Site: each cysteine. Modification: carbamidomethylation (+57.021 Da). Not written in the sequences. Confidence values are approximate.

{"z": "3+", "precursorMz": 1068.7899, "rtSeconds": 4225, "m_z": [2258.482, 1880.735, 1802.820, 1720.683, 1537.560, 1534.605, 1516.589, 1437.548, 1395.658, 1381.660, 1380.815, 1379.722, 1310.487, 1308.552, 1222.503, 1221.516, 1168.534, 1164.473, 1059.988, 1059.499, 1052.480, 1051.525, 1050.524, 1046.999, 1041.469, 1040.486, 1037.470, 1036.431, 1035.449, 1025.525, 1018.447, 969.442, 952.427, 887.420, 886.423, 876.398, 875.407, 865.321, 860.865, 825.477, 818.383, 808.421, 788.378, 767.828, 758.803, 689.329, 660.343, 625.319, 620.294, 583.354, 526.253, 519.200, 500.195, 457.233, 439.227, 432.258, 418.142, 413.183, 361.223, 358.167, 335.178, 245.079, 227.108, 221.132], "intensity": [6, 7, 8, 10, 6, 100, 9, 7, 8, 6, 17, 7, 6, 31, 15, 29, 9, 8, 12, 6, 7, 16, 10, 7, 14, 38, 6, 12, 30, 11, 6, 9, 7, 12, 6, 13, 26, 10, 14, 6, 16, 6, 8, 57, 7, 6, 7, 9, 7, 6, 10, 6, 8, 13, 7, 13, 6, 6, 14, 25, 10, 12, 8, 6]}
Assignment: EDIVYSVTCEQCWPESGECGPCEASVR (99%)
PTMs: only the fixed ones; Theoretical neutral mass: 3203.2940 Da; Cleavages seen: 16 of 26; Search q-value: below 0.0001; Neutral mass: 3203.348 Da; Residues the ladder does not order: E1-D2, S6-Q11, P21-E23, S25-R27
Assignments: 361.223 [y3+] | 432.258 [y4+] | 818.383 [y7+] | 875.407 [y8+] | 1035.449 [y9+] | 1164.473 [y10+] | 1221.516 [y11+] | 1308.552 [y12+] | 1437.548 [y13+] | 1534.605 [y14+] | 767.828 [y14++] | 1720.683 [y15+] | 860.865 [y15++] | 1880.735 [y16+] | 245.079 [b2+] | 358.167 [b3+] | 457.233 [b4+] | 620.294 [b5+] | 1516.589 [y14-H2O+] | 758.803 [y14-H2O++] | 439.227 [b4-H2O+] | 689.329 [b6-H2O+] | 788.378 [b7-H2O+] | 413.183 [int WPE] | 418.142 [int CEQ]

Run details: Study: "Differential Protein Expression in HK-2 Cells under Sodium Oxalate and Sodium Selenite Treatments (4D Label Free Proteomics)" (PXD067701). Organism of origin: Homo sapiens. The sample: strain: HK-2; material: cells; treatment: sodium oxalate. The protease here was trypsin. The measurements used Q Exactive as the mass spectrometer and HCD for fragmentation.